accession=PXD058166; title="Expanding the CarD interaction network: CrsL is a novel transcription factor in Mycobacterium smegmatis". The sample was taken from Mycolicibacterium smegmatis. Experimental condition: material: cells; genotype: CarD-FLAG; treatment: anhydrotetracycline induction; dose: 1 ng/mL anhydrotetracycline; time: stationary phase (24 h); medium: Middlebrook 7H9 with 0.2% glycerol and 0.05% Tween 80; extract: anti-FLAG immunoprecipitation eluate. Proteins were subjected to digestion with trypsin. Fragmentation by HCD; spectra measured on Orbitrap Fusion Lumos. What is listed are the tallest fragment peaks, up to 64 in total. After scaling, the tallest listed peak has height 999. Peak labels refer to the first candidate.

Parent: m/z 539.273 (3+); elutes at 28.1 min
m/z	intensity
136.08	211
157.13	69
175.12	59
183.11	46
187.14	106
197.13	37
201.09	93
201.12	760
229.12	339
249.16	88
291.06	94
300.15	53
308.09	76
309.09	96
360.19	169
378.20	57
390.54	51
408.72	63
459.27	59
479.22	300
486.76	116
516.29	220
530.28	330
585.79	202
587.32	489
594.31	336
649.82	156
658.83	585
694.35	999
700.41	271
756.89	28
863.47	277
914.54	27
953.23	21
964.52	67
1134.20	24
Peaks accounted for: 175.12 -> y1; 459.27 -> y4; 408.72 -> y7^2+; 486.76 -> y9^2+; 530.28 -> y10^2+; 594.31 -> y11^2+; 658.83 -> y12^2+; 694.35 -> y13^2+; 229.12 -> b2; 300.15 -> b3; 585.79 -> y11-NH3^2+; 649.82 -> y12-H2O^2+; 201.12 -> a2; 201.09 -> int. AE
Top hit: DLAEQSGVELDRAGR
ID confidence: near certain
Formula: C65H110N22O26; Source protein: NADH:ubiquinone reductase (non-electrogenic) (ndh, A0QYD6); Location: 285-299; Organism: Mycolicibacterium smegmatis; Measured neutral mass: 1614.797 Da; Residues whose order the peaks leave open: D1-L2, G7-V8, E9-D11, R12-G14